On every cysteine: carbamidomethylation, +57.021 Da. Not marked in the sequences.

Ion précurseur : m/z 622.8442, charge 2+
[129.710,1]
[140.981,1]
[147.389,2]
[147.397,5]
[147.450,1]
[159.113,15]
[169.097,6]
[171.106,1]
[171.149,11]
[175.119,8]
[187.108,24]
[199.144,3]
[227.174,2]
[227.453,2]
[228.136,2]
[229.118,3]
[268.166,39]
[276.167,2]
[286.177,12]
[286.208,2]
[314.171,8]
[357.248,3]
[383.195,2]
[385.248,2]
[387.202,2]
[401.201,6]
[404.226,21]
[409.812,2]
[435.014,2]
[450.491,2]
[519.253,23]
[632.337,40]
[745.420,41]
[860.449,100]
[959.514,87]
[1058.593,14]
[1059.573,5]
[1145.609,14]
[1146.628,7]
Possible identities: {"VSVVDIIDQTR": "confident, 99%"}
Mods: none
Theoretical neutral mass: 1243.6772 Da
Mass error: -2.7 ppm
Cleavages seen: 10 of 10
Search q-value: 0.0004
Protein match: Large ribosomal subunit protein eL14 (LOC113496656, A0A7E5VUD1)
Organism: Trichoplusia ni
Precursor neutral mass: 1243.674 Da
Specificity: one end was not made by the enzyme
Order taken from the database: none
Peaks accounted for: 159.11 [a2], 169.10 [b2-18], 171.15 [int. VV-28], 175.12 [y1], 187.11 [b2], 199.14 [int. VV], 227.17 [int. II], 229.12 [int. DI], 268.17 [b3-18], 276.17 [y2], 286.18 [b3], 314.17 [int. VVD], 357.25 [a4], 385.25 [b4], 387.20 [y3-17], 401.20 [int. SVVD], 404.23 [y3], 519.25 [y4], 632.34 [y5], 745.42 [y6], 860.45 [y7], 959.51 [y8], 1058.59 [y9], 1145.61 [y10]

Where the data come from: The study covers Spodoptera frugiperda and Trichoplusia ni. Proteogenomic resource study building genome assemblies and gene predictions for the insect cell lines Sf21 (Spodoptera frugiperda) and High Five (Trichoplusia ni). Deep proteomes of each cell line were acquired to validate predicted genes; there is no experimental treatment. The protease used was trypsin. Processing: isotope clusters collapsed and converted to charge 1; other peaks left as measured.